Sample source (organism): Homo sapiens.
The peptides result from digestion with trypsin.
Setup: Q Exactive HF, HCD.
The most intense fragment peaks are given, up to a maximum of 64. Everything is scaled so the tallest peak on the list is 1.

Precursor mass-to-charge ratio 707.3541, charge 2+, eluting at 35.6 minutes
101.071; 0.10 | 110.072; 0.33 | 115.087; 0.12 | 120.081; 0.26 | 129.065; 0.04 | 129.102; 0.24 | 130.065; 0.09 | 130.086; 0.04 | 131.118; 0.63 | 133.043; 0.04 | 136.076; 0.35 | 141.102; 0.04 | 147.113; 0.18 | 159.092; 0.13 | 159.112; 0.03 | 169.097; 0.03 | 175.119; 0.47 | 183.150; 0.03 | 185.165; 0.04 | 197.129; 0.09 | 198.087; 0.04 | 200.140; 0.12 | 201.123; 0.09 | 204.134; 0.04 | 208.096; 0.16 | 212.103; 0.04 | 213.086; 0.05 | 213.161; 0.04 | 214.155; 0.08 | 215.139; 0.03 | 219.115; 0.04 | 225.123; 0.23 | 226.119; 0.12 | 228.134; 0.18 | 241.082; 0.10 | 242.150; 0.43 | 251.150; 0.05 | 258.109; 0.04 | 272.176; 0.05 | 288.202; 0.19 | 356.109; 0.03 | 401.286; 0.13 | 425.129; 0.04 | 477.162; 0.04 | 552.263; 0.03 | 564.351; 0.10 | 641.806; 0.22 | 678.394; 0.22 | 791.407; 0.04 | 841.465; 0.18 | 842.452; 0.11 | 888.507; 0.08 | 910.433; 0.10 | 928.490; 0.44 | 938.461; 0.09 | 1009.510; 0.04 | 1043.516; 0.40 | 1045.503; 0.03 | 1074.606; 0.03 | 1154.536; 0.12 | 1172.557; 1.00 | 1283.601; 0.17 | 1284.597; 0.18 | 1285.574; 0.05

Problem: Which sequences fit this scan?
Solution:
1. LQEDSYNYLIR, 99%

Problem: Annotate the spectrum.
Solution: 101.071 is Q immonium | 136.076 is Y immonium | 175.119 is y1 | 214.155 is a2 | 225.123 is b2-17 | 242.150 is b2 | 258.109 is QE internal | 288.202 is y2 | 401.286 is y3 | 564.351 is y4 | 641.806 is y10-18^2 | 678.394 is y5 | 928.490 is y7 | 1043.516 is y8 | 1172.557 is y9 | 1283.601 is y10-17 | 1284.597 is y10-17 isotope